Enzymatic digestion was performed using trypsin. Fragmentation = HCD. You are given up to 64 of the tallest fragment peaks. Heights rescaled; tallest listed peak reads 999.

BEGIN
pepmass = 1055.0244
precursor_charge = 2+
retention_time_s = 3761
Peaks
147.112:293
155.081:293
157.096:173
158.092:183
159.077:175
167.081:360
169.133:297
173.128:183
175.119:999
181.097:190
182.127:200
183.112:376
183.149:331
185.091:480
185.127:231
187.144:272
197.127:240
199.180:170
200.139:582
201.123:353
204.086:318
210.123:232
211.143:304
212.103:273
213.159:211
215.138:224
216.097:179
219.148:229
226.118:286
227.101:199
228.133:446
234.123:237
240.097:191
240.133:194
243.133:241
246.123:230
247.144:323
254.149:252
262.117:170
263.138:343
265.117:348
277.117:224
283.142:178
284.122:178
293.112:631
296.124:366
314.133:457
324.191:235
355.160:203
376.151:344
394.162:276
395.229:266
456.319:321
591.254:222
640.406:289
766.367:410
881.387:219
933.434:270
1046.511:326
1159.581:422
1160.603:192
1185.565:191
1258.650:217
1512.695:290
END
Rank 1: QVIASVTEATLDDYEEGLR - uncertain
Peak assignments:
y1-NH3 158.092
y1 175.119
a2 200.139
b2-H2O 210.123
b2 228.133
b3-NH3 324.191
b4-NH3 395.229
y6 766.367
y7 881.387
precursor-NH3²⁺ 1046.511